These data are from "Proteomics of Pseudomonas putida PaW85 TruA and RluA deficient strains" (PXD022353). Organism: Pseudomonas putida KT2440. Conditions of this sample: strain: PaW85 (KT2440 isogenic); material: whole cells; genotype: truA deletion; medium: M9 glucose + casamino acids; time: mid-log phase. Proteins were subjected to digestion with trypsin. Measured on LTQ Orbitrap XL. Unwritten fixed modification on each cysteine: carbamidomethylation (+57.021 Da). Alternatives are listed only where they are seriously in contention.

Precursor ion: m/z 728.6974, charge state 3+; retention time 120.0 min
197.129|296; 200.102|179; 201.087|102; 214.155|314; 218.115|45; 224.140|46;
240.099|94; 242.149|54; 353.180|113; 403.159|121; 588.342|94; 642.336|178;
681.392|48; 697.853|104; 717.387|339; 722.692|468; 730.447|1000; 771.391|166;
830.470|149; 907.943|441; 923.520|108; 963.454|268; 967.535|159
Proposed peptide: QLQGSEFNQGQHIEALTQR
Estimated confidence: 45%
Other contenders: QLQGSEFNQGQHLEALTQR - 45%
Peak annotations, taking the likeliest candidate: y5 588.342, y6 717.387, y7 830.470, y8 967.535, y12++ 697.853, y13++ 771.391, y16++ 907.943, b2 242.149, y17-NH3++ 963.454, b2-H2O 224.140, b3-NH3 353.180, a2 214.155, p-H2O+++ 722.692, int. EA 201.087